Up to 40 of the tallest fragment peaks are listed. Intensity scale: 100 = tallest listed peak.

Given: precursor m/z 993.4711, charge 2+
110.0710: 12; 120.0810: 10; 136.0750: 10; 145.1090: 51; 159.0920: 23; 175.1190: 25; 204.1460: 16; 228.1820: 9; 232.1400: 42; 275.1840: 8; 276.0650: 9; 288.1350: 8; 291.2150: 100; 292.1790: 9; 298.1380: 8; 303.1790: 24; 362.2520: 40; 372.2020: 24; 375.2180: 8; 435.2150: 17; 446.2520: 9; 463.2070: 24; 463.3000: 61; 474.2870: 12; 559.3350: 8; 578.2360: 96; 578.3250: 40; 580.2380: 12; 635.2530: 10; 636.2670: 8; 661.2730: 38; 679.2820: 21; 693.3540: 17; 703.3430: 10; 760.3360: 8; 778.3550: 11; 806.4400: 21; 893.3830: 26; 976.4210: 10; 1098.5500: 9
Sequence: [+144.1021]-SAC[+57.0215]DTVDTWLDDTAK[+144.1021]
Confidence in the match: 0.99
Modified residues: an iTRAQ 4-plex tag on the N-terminus, carbamidomethylation on C3 and an iTRAQ 4-plex tag on K15; Protein: Cytoplasmic dynein 1 heavy chain 1 (Dync1h1, Q9JHU4); Precursor neutral mass: 1984.928 Da; Order not fixed by the main ion series: T8-W9
What each peak is:
whole tag	145.11
immonium W	159.09
a1	204.15
b1	232.14
a2	275.18
int(C[+57.0215]D)	276.07
int(TW)	288.14
y1	291.22
b2	303.18
y2	362.25
a3	435.22
b3	463.21
y3	463.30
b4	578.24
y4	578.33
b5-H2O	661.27
b5	679.28
y5	693.35
b6-H2O	760.34
b6	778.36
y6	806.44
b7	893.38
b8-H2O	976.42

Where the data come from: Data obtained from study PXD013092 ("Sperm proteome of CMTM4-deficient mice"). Biological source: Mus musculus. The sample: material: sperm; itraq mix: Cmtm4 knockout and wild type. Digestion enzyme: trypsin. MS instrument: Q Exactive.